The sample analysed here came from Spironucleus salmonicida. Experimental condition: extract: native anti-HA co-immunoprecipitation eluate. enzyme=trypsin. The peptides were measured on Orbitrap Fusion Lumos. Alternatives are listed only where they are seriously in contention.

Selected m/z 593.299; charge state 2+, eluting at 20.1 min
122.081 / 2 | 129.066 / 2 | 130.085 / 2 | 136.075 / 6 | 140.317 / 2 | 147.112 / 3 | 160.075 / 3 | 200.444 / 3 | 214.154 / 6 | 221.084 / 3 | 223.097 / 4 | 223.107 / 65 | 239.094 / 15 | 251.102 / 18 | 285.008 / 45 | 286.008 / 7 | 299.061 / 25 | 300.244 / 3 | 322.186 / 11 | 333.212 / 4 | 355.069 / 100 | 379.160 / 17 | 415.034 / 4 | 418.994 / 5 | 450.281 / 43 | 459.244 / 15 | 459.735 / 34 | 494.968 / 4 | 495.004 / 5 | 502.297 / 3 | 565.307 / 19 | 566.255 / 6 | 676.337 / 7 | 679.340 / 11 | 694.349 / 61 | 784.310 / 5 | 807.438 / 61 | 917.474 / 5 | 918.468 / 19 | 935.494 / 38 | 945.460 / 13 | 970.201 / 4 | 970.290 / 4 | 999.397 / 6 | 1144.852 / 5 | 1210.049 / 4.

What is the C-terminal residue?
It is lysine (K).

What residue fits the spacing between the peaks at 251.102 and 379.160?
The interval measures 128.058 and matches glutamine (Q), residue mass 128.059.

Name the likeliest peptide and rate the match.
  SYQIEDFRK [0.99]

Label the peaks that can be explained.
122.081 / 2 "unknown" | 129.066 / 2 "unknown" | 130.085 / 2 "y1-NH3" | 136.075 / 6 "imm. Y" | 140.317 / 2 "unknown" | 147.112 / 3 "y1" | 160.075 / 3 "unknown" | 200.444 / 3 "unknown" | 214.154 / 6 "unknown" | 221.084 / 3 "unknown" | 223.097 / 4 "unknown" | 223.107 / 65 "a2" | 239.094 / 15 "unknown" | 251.102 / 18 "b2" | 285.008 / 45 "unknown" | 286.008 / 7 "unknown" | 299.061 / 25 "unknown" | 300.244 / 3 "unknown" | 322.186 / 11 "unknown" | 333.212 / 4 "unknown" | 355.069 / 100 "unknown" | 379.160 / 17 "b3" | 415.034 / 4 "unknown" | 418.994 / 5 "unknown" | 450.281 / 43 "y3" | 459.244 / 15 "y7-H2O 2+" | 459.735 / 34 "y7-NH3 2+" | 494.968 / 4 "unknown" | 495.004 / 5 "unknown" | 502.297 / 3 "unknown" | 565.307 / 19 "y4" | 566.255 / 6 "unknown" | 676.337 / 7 "y5-H2O" | 679.340 / 11 "unknown" | 694.349 / 61 "y5" | 784.310 / 5 "unknown" | 807.438 / 61 "y6" | 917.474 / 5 "y7-H2O" | 918.468 / 19 "y7-NH3" | 935.494 / 38 "y7" | 945.460 / 13 "unknown" | 970.201 / 4 "unknown" | 970.290 / 4 "unknown" | 999.397 / 6 "unknown" | 1144.852 / 5 "unknown" | 1210.049 / 4 "unknown".

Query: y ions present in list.
y1, y3, y4, y5, y6 and y7.

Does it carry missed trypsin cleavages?
Uncut after R8; total 1.

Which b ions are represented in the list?
b2 and b3.